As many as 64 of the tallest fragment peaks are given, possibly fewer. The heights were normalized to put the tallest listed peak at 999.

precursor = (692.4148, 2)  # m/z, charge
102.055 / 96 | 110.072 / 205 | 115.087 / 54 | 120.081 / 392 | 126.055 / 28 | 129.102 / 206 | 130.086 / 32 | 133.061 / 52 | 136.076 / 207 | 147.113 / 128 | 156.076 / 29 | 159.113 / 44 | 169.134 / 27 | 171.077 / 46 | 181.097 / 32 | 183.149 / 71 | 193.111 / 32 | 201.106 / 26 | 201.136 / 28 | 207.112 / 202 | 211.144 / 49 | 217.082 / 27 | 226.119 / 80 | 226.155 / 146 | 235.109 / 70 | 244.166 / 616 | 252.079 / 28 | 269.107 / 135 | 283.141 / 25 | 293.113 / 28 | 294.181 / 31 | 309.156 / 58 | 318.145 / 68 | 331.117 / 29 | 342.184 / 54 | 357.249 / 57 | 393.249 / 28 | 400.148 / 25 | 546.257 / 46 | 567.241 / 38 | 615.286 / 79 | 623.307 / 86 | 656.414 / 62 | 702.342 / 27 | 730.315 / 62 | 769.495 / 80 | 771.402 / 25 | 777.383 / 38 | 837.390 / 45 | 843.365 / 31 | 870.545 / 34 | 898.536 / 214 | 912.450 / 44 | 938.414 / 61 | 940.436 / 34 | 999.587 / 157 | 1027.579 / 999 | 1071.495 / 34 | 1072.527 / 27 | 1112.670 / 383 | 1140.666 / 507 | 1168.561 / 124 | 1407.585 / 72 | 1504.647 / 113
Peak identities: 102.055 [imm. E] | 129.102 [y1-18] | 130.086 [y1-17] | 147.113 [y1] | 159.113 [a2] | 226.155 [y2-18] | 244.166 [y2] | 357.249 [y3] | 656.414 [b6] | 769.495 [b7] | 870.545 [a8] | 898.536 [b8] | 999.587 [a9] | 1027.579 [b9] | 1112.670 [a10] | 1140.666 [b10]
Potential peptides:
  SVSRIIIEELPK - 99%
Share of listed intensity explained: 54% | Bond coverage: 6 of 11 | Protein match: Collagen triple helix repeat-containing protein 1 (CTHRC1, Q96CG8) | Protein positions: 232-243 | Stretches of unproven order: S1-I6

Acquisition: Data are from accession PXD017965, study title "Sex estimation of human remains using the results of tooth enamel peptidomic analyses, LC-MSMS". The sample was obtained from Homo sapiens. Experimental condition: material: tooth enamel (archaeological remains). Digestion: none; peptides measured without protease treatment. The mass spectrometer used for acquisition was Q Exactive.